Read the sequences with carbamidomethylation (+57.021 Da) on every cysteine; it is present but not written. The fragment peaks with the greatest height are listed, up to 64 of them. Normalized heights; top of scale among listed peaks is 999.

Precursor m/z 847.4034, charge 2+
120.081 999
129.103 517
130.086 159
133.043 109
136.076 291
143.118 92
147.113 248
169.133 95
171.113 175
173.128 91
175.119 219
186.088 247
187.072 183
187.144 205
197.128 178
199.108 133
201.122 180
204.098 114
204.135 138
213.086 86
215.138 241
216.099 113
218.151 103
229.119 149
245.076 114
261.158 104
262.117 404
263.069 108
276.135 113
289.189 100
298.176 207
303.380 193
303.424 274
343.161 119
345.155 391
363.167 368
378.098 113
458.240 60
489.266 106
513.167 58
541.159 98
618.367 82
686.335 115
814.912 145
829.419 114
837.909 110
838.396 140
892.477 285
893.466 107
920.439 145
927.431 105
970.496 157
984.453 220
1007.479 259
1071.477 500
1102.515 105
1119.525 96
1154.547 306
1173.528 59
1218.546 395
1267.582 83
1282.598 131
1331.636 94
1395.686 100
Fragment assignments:
- 147.113: y1
- 218.151: y2
- 289.189: y3
- 489.266: y5
- 927.431: y8
- 984.453: y9
- 1071.477: y10
- 1218.546: y11
- 1331.636: y12
- 262.117: b2
- 363.167: b3
- 129.103: y1-H2O
- 130.086: y1-NH3
- 201.122: y2-NH3
- 1007.479: y10-CH4SO
- 1154.547: y11-CH4SO
- 345.155: b3-H2O
- 458.240: b4-H2O
- 838.396: parent-H2O^2
- 187.144: int. TL-CO
- 197.128: int. TL-H2O
- 215.138: int. TL
- 216.099: int. NT
- 343.161: int. AEAA
- 120.081: F immonium
- 136.076: Y immonium
Call: FNTLFSGM[Oxidation]QYAEAAK
Match confidence: very high
Mods: oxidation on M8; Chemical formula: C76H112N18O24S; Neutral mass: 1692.792 Da

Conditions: Peptides were produced with trypsin as the protease. The data were collected using HCD fragmentation.